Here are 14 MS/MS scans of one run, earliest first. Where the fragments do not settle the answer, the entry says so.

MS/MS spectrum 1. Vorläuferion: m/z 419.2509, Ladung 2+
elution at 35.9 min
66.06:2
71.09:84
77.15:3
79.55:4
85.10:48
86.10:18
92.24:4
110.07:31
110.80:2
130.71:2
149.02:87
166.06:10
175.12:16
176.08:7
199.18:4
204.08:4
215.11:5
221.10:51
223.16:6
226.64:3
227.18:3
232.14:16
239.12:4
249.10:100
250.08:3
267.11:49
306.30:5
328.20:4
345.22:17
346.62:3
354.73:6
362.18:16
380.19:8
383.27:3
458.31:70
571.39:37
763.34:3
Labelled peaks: [(86.10, "immonium L/I"), (110.07, "immonium H"), (175.12, "y1"), (199.18, "int(IL-CO)"), (215.11, "y2-NH3"), (227.18, "int(IL)"), (232.14, "y2"), (239.12, "a2"), (249.10, "b2-H2O"), (267.11, "b2"), (345.22, "y3"), (354.73, "y6^2"), (362.18, "b3-H2O"), (380.19, "b3"), (458.31, "y4"), (571.39, "y5")]
Proposed peptides:
#1 EHILLGR	probable, 95%

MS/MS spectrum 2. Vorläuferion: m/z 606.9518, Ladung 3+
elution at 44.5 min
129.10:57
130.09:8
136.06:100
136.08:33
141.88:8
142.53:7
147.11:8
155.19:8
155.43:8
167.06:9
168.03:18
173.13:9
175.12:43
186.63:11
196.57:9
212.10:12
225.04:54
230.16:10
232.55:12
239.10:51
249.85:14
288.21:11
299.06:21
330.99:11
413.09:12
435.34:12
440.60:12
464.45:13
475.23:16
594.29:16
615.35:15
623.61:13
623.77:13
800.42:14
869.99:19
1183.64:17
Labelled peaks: none made
Proposed peptides: none found

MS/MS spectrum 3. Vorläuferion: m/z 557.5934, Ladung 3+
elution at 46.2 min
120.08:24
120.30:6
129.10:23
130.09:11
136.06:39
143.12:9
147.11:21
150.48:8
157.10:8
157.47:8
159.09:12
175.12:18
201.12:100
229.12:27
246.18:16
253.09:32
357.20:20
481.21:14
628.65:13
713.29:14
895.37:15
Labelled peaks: [(129.10, "y1-H2O"), (130.09, "y1-NH3"), (147.11, "y1"), (159.09, "immonium W"), (201.12, "a2"), (229.12, "b2"), (246.18, "y2"), (253.09, "int(DH)"), (481.21, "b4"), (713.29, "b12^2"), (895.37, "b8")]
Proposed peptides:
#1 DLDHVEEGNTEWVK	probable, 90%

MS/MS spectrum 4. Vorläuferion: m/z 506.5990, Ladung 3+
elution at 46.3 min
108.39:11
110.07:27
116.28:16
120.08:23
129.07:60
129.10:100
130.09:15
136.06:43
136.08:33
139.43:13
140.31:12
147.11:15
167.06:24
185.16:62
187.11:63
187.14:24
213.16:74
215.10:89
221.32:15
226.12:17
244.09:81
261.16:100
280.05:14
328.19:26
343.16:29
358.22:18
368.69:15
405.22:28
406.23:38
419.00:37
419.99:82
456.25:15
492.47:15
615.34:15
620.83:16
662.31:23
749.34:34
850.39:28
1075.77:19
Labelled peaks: [(129.07, "b2"), (129.10, "y1-H2O"), (130.09, "y1-NH3"), (147.11, "y1"), (244.09, "b3"), (261.16, "y2"), (328.19, "int(DVL)"), (343.16, "b4"), (456.25, "b5"), (662.31, "y6"), (749.34, "y7"), (850.39, "y8")]
Proposed peptides:
#1 GADVLVLTSGQTDNK	secure, 99%

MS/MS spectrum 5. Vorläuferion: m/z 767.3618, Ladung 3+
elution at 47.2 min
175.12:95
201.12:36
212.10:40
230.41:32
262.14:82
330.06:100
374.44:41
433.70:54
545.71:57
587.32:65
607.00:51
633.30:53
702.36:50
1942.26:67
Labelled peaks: [(175.12, "y1"), (433.70, "b8^2"), (587.32, "y6"), (702.36, "y7")]
Proposed peptides:
#1 AYHSGNHVFIEVEDDGAGLNR	uncertain, 60%

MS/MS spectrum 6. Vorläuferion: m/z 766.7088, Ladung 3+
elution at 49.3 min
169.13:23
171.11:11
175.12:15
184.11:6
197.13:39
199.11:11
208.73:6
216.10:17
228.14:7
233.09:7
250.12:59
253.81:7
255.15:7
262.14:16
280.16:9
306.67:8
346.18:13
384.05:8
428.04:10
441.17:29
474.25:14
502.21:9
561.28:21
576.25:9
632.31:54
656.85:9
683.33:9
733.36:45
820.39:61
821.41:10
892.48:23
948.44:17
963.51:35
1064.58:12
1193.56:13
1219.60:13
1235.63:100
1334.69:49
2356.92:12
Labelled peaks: [(169.13, "int(PV-CO)"), (175.12, "y1"), (197.13, "int(PV)"), (216.10, "int(QS)"), (228.14, "int(VQ)"), (250.12, "a2"), (346.18, "y3"), (441.17, "b3"), (474.25, "y4"), (561.28, "y5"), (632.31, "y6"), (733.36, "y7"), (820.39, "y8"), (948.44, "y9"), (1193.56, "y12")]
Proposed peptides:
#1 NYYQLPVVQSGTQSTASQGNR	secure, 99%

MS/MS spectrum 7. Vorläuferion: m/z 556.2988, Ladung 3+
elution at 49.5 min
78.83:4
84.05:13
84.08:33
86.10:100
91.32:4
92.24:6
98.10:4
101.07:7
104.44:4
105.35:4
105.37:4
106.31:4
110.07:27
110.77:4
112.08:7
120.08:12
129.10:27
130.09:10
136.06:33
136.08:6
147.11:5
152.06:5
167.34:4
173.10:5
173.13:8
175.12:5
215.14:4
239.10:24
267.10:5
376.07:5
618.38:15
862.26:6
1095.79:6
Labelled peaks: none made
Proposed peptides: no reliable match

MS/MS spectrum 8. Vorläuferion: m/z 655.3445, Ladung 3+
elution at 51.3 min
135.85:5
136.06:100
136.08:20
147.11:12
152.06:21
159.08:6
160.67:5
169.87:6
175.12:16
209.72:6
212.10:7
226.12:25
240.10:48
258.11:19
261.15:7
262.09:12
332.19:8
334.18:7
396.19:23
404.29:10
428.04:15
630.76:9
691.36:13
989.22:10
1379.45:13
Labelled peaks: [(147.11, "y1"), (240.10, "b2-H2O"), (258.11, "b2"), (261.15, "y2"), (332.19, "y3"), (396.19, "b4-H2O")]
Proposed peptides:
#1 EQVGVIHGIAHC(+57.02)IAFANK	uncertain, 60%

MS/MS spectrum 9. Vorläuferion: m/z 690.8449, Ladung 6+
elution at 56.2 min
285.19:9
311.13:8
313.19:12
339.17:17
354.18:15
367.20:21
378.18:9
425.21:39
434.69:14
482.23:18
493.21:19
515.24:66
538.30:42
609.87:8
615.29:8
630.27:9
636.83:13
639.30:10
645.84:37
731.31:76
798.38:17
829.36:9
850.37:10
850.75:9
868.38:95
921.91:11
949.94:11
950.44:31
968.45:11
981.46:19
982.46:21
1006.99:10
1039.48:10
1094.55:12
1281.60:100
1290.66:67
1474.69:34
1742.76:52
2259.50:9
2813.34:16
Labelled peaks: [(313.19, "int(GAAI)"), (354.18, "int(PQGA)"), (378.18, "y3"), (425.21, "int(PQGAA)"), (434.69, "y7^2"), (482.23, "y8-H2O^2"), (515.24, "y4"), (538.30, "int(PQGAAI)"), (630.27, "y5"), (636.83, "y11-H2O^2"), (645.84, "y11^2"), (731.31, "y6"), (850.37, "y7-H2O"), (868.38, "y7"), (981.46, "y8"), (982.46, "y8 isotope"), (1094.55, "y9"), (1290.66, "y11")]
Proposed peptides:
#1 SDVPQGAAILGAISGAHHVHQM(+15.99)AEHYGVPVILHTDHC(+57.02)AK	uncertain, 60%

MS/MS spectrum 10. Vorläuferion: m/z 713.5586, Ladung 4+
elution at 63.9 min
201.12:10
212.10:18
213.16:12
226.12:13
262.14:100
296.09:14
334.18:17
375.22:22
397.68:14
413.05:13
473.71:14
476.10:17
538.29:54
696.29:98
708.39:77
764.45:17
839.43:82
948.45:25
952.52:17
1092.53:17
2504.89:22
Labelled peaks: none made
Proposed peptides: no peptide assigned

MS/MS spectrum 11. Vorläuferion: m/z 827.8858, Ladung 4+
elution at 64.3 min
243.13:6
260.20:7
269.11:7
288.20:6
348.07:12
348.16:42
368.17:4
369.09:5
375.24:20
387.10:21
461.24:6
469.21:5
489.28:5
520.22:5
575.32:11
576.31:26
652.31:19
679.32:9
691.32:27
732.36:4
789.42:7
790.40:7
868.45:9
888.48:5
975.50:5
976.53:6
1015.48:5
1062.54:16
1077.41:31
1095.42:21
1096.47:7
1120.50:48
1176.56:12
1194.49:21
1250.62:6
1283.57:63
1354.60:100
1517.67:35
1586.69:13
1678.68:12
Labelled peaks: [(243.13, "int(EL)"), (260.20, "y2"), (269.11, "b2"), (368.17, "b3"), (469.21, "int(PNEQ)"), (575.32, "y4"), (652.31, "b5"), (789.42, "y6"), (888.48, "y7"), (975.50, "y8"), (1062.54, "y9"), (1120.50, "b9"), (1283.57, "b10"), (1354.60, "b11"), (1517.67, "b12")]
Proposed peptides:
#1 HMVFHPNEQYAYC(+57.02)VNELNSSVDVWELK	secure, 99%

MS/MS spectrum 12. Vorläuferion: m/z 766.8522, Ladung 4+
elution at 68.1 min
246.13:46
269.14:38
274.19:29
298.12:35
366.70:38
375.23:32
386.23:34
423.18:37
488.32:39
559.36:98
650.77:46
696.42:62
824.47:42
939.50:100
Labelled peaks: [(274.19, "y2"), (298.12, "b2-NH3"), (375.23, "y3"), (488.32, "y4"), (559.36, "y5"), (696.42, "y6"), (824.47, "y7"), (939.50, "y8")]
Proposed peptides:
#1 QWVNMQDDYHC(+57.02)IYC(+57.02)IVDQHAITVR	probable, 90%

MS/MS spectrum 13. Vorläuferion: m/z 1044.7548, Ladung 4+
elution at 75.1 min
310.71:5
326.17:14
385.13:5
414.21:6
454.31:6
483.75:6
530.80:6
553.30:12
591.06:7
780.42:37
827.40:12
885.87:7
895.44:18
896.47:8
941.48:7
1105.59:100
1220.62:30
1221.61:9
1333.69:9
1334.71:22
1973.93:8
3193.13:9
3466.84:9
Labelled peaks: [(326.17, "int(IDP)"), (414.21, "b7^2"), (553.30, "y10^2"), (780.42, "y7"), (827.40, "b7"), (895.44, "y8"), (1105.59, "y10"), (1220.62, "y11"), (1333.69, "y12")]
Proposed peptides:
#1 SYPQHTIITEESGELEGTDQDVQWVIDPLDGTTNFIK	uncertain, 60%

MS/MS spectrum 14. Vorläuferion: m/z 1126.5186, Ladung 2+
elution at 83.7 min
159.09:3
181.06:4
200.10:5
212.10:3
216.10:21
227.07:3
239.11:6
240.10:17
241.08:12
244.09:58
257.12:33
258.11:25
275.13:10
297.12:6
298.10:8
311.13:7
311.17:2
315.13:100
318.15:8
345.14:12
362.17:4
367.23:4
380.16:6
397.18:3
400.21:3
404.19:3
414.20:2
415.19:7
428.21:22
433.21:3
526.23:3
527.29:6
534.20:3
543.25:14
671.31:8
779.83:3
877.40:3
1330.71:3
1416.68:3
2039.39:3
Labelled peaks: [(159.09, "immonium W"), (200.10, "int(QA)"), (216.10, "a2"), (227.07, "b2-NH3"), (244.09, "b2"), (257.12, "y2-H2O"), (258.11, "y2-NH3"), (275.13, "y2"), (297.12, "b3-H2O"), (298.10, "b3-NH3"), (315.13, "b3"), (345.14, "y3-NH3"), (362.17, "y3"), (404.19, "int(FQQ)"), (415.19, "y4-H2O"), (428.21, "b4"), (433.21, "y4"), (527.29, "b5"), (534.20, "int(TDMW)"), (543.25, "y5-H2O"), (671.31, "y6-H2O")]
Proposed peptides:
#1 DQALVTDMWENLFQQASQQ	probable, 90%

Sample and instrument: The sample: organism: Bacillus sp. Peptides were produced with trypsin as the protease.